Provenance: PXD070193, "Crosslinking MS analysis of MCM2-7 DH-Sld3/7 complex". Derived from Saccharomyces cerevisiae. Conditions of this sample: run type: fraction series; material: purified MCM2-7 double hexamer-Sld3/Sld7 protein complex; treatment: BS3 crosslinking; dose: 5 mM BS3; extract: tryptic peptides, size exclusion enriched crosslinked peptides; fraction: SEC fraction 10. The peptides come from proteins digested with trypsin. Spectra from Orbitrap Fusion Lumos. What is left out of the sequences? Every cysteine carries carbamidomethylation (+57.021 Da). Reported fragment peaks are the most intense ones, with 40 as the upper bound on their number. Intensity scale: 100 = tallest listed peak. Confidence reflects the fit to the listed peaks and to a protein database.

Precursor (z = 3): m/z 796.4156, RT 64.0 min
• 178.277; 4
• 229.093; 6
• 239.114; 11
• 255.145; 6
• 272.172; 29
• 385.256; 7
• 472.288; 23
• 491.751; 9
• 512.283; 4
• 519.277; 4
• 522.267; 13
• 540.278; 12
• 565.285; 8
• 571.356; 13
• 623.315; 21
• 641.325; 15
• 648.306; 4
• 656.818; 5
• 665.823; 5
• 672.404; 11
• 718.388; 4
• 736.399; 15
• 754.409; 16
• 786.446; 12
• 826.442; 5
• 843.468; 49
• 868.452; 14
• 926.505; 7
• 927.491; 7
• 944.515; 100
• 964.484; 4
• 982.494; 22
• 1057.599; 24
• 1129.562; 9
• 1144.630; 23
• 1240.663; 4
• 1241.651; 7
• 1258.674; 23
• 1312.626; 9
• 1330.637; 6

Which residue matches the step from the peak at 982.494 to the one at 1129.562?
The peaks are 147.068 apart, matching phenylalanine (F) with residue mass 147.068.

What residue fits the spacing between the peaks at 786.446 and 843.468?
The spacing of 57.022 matches glycine (G), whose residue mass is 57.021.

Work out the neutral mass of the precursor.
It comes to 2386.225 Da, via (m/z − 1.00728) × 3.

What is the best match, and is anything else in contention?
  HTTSITINNFNSITGNTVSLPR [secure, 99%]

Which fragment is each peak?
[(272.17, "y2"), (385.26, "y3"), (472.29, "y4"), (571.36, "y5"), (672.40, "y6"), (786.45, "y7"), (843.47, "y8"), (944.52, "y9"), (1057.60, "y10"), (1144.63, "y11"), (1258.67, "y12"), (239.11, "b2"), (540.28, "b5"), (641.33, "b6"), (754.41, "b7"), (868.45, "b8"), (982.49, "b9"), (491.75, "b9++"), (1129.56, "b10"), (565.29, "b10++"), (1330.64, "b12"), (665.82, "b12++"), (255.15, "y2-NH3"), (826.44, "y8-NH3"), (926.51, "y9-H2O"), (927.49, "y9-NH3"), (1240.66, "y12-H2O"), (1241.65, "y12-NH3"), (522.27, "b5-H2O"), (623.32, "b6-H2O"), (736.40, "b7-H2O"), (964.48, "b9-H2O"), (1312.63, "b12-H2O"), (656.82, "b12-H2O++"), (512.28, "a5"), (229.09, "int NN")]

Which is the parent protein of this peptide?
Minichromosome maintenance protein 5 (MCM5, P29496), residues 188 to 209.